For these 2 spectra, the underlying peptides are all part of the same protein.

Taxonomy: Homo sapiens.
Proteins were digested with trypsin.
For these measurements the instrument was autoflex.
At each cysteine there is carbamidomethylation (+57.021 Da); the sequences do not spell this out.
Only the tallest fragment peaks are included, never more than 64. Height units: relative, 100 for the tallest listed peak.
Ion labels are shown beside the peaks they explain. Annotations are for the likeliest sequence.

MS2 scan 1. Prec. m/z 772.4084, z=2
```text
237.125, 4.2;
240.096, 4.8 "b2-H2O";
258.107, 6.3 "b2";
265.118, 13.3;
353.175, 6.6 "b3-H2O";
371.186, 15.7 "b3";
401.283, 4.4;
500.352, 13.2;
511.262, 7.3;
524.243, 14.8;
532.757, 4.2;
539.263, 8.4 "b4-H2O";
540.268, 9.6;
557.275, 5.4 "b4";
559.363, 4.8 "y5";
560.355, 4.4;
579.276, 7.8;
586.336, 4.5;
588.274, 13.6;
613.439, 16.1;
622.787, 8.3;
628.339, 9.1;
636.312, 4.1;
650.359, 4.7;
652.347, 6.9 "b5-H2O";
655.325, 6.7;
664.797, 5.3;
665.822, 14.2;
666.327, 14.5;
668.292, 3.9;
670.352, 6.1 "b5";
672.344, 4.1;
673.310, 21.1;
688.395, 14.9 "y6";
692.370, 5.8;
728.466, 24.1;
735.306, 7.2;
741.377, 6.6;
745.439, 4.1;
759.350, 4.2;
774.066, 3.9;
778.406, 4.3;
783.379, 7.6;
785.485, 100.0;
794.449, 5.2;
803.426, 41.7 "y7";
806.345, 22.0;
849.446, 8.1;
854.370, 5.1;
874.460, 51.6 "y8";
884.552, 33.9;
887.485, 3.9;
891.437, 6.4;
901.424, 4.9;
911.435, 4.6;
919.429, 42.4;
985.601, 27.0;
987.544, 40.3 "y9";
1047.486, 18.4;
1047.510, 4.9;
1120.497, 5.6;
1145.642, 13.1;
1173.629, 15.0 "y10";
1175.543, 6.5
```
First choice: EQLWLAN[Deamidated]EGLITR
How sure: 0.99

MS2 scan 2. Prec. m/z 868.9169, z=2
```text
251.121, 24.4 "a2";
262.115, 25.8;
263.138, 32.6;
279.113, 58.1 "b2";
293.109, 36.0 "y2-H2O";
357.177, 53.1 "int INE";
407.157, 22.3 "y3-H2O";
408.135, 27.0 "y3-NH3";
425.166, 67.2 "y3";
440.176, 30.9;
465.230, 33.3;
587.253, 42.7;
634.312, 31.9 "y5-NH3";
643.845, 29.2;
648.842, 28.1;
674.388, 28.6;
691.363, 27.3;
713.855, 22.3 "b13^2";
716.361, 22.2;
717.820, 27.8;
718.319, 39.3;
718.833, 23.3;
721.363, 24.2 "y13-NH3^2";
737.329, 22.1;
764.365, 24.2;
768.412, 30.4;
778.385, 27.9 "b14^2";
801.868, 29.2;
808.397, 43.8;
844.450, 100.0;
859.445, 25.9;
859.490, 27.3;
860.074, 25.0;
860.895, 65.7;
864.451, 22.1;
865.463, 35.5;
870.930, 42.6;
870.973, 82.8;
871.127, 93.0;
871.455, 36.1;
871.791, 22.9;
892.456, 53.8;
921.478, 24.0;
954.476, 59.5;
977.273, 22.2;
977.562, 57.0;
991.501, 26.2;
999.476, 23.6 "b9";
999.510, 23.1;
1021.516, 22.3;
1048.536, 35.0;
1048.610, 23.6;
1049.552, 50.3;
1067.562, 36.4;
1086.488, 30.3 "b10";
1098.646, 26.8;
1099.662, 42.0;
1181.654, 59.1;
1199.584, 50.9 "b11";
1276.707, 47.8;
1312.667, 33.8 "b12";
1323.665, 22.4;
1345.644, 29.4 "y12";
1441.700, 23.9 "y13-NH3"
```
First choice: MFLGDNAHLSIINEY
How sure: 0.99

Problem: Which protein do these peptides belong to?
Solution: Ras GTPase-activating-like protein IQGAP1 (IQGAP1, P46940).